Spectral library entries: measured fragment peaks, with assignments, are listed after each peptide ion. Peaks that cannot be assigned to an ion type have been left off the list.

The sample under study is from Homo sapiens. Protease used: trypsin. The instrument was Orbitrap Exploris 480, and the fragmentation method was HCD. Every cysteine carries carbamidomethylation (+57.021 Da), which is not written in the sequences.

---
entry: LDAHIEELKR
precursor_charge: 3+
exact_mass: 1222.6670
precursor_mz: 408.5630
mz: [175.119, 181.109, 201.124, 208.653, 209.104, 223.156, 229.119, 251.151, 264.169, 303.215, 308.847, 322.187, 324.131, 332.526, 370.868, 394.238, 416.298, 437.216, 462.768, 498.286, 545.341, 546.793, 547.298, 555.799, 656.372, 674.384, 787.468, 808.389, 924.526]
intensity: [52, 10, 19, 13, 31, 11, 16, 9, 6, 11, 5, 6, 51, 10, 5, 8, 11, 15, 76, 34, 18, 8, 11, 94, 7, 75, 100, 6, 5]
ann: ["y1", "internal AH-CO", "a2", "y3²⁺", "internal AH", "internal HI-CO", "b2", "internal HI", "y4-H2O²⁺", "y2", "y7³⁺", "internal AHI", "internal DAH", "y8³⁺", "y9³⁺", "y6²⁺", "y3", "b4", "y7²⁺", "y8²⁺", "y4", "y9-H2O²⁺", "y9-H2O²⁺+i", "y9²⁺", "y5-H2O", "y5", "y6", "b7", "y7"]
Reliability: confident, 99%

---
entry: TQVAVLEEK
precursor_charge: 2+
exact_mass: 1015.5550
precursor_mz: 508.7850
mz: [129.103, 130.087, 147.113, 202.119, 212.103, 213.087, 230.114, 258.145, 270.182, 276.156, 284.197, 329.182, 387.189, 405.200, 413.240, 449.256, 518.284, 617.350, 688.389, 787.457, 898.492]
intensity: [49, 25, 45, 8, 9, 8, 100, 13, 11, 19, 11, 8, 13, 10, 8, 8, 30, 20, 57, 87, 12]
ann: ["y1-H2O", "y1-NH3", "y1", "a2", "b2-H2O", "b2-NH3", "b2", "y2-H2O", "internal VAV", "y2", "internal AVL", "b3", "y3-H2O", "y3", "internal AVLE", "y8-H2O²⁺", "y4", "y5", "y6", "y7", "y8-NH3"]
Reliability: confident, 99%

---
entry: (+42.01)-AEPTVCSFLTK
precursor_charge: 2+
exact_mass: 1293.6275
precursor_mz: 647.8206
mz: [120.081, 129.102, 130.086, 147.113, 171.113, 173.129, 181.097, 199.108, 201.124, 230.150, 243.098, 248.161, 298.176, 340.149, 361.245, 377.128, 395.138, 423.187, 458.207, 508.223, 508.314, 522.257, 526.776, 595.345, 692.308, 737.364, 755.376, 854.444, 937.480, 955.492, 1034.532, 1052.545, 1163.577]
intensity: [18, 33, 17, 37, 40, 22, 30, 37, 11, 6, 15, 30, 5, 6, 17, 6, 15, 9, 6, 7, 11, 5, 83, 28, 10, 6, 100, 73, 10, 86, 15, 83, 5]
ann: ["imm. F", "y1-H2O", "y1-NH3", "y1", "internal PT-CO", "internal TV-CO", "internal PT-H2O", "internal PT", "internal TV", "y2-H2O", "b2", "y2", "y5²⁺", "b3", "y3", "internal CSF-H2O", "internal CSF", "b4-H2O", "internal PTVC", "internal CSFL", "y4", "b5-H2O", "y9²⁺", "y5", "internal PTVCSF", "y6-H2O", "y6", "y7", "y8-H2O", "y8", "y9-H2O", "y9", "y10-H2O"]
Reliability: confident, 99%

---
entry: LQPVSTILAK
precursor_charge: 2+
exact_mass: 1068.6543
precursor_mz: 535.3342
mz: [129.103, 130.087, 147.113, 169.134, 187.145, 197.129, 201.124, 214.156, 215.140, 218.150, 225.124, 242.150, 284.161, 302.171, 331.234, 385.209, 414.763, 444.318, 469.789, 498.293, 545.364, 611.377, 632.398, 731.466, 810.508, 828.519, 939.554]
intensity: [9, 5, 10, 19, 5, 14, 5, 5, 4, 6, 20, 35, 8, 2, 8, 10, 23, 4, 5, 11, 4, 10, 29, 10, 2, 100, 4]
ann: ["y1-H2O", "y1-NH3", "y1", "internal PV-CO", "internal TI-CO", "internal PV", "y2-NH3", "a2", "internal TI", "y2", "b2-NH3", "b2", "internal PVS", "internal STI", "y3", "internal PVST", "y8²⁺", "y4", "y9-H2O²⁺", "internal PVSTI", "y5", "internal PVSTIL", "y6", "y7", "y8-H2O", "y8", "y9-NH3"]
Reliability: confident, 99%

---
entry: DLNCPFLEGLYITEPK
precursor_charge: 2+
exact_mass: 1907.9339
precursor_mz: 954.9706
mz: [120.081, 129.102, 133.043, 136.076, 147.113, 201.124, 229.118, 244.166, 343.162, 358.214, 474.255, 503.191, 587.340, 750.404, 920.508, 1049.550, 1162.634, 1309.707, 1406.756]
intensity: [82, 39, 21, 64, 16, 65, 49, 49, 44, 13, 20, 23, 21, 22, 46, 45, 27, 17, 100]
ann: ["imm. F", "y1-H2O", "imm. C(cam)", "imm. Y", "y1", "a2", "b2", "y2", "b3", "internal PFL", "y4", "b4", "y5", "y6", "y8", "y9", "y10", "y11", "y12"]
Reliability: confident, 99%